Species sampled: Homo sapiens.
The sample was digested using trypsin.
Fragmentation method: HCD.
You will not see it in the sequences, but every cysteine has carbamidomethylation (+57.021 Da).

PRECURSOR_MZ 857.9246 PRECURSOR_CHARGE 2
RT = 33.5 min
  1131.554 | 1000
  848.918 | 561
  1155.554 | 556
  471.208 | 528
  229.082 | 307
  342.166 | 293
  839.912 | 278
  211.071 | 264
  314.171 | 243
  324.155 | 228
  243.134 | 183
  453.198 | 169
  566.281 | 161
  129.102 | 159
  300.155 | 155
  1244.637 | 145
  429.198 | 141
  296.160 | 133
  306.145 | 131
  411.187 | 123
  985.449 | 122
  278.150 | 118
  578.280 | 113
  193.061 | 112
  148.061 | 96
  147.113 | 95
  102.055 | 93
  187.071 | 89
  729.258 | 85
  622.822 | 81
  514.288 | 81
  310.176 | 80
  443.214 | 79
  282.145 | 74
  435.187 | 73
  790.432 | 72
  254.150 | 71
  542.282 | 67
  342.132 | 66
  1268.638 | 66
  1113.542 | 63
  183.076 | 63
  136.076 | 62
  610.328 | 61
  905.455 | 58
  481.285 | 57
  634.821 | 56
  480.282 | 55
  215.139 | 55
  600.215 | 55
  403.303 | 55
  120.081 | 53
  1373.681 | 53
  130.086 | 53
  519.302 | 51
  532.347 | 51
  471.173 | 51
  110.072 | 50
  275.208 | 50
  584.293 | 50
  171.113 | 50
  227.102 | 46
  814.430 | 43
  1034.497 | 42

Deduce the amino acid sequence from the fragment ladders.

Taking the precursor at m/z 857.9246 with its charge of 2+, we get a neutral mass of 1713.835 Da.

y ladder, starting at 19.018 for water plus a proton, read from the C-terminus:
y1 147.113: +128.095 = K
y2 275.208: +128.095 = K
y3 403.303: +128.095 = K
y4 532.347: +129.044 = E
y6 790.432: +258.085 = perhaps E + E
y7 905.455: +115.023 = D
y8 1034.497: +129.042 = E
y9 1131.554: +97.057 = P
y10 1244.637: +113.083 = L/I
y11 1373.681: +129.044 = E
Remaining mass between the last y ion and MH+: 341.16 = an open gap

b fragments, read from the N-terminus, starting with one proton (1.007):
b2 229.082: +228.075 = a gap that could be M + P, or N + N
b3 342.166: +113.084 = L/I
b4 471.208: +129.042 = E
b5 584.293: +113.085 = L/I

Putting the steps together: (228.075 Da)LELPED(258.085 Da)EKKK. This is not a full sequence. Read L as L or I.

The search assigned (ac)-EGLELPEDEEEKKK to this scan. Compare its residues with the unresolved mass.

(ac)-EG weighs 228.075, for the gap of 228.075.
EE weighs 258.085, for the gap of 258.085.
Total: 1713.831 Da calculated, 1713.835 Da from the precursor.

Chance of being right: 99%
Labelled peaks:
immonium E: 102.055
y(1)-H2O: 129.102
y(1)-NH3: 130.086
y(1): 147.113
internal GL: 171.113
b(2)-H2O: 211.071
internal LE-CO: 215.139
internal PE: 227.102
b(2): 229.082
internal LE: 243.134
y(2): 275.208
internal GLE-H2O: 282.145
internal GLE: 300.155
a(3): 314.171
b(3)-H2O: 324.155
internal PED: 342.132
b(3): 342.166
y(3): 403.303
a(4): 443.214
b(4)-H2O: 453.198
internal PEDE: 471.173
b(4): 471.208
y(4): 532.347
y(9)^2+: 566.281
b(5): 584.293
internal PEDEE: 600.215
y(10)^2+: 622.822
internal PEDEEE: 729.258
y(6): 790.432
precursor-H2O^2+: 848.918
y(7): 905.455
y(8): 1034.497
y(9)-H2O: 1113.542
y(9): 1131.554
y(10): 1244.637
y(11): 1373.681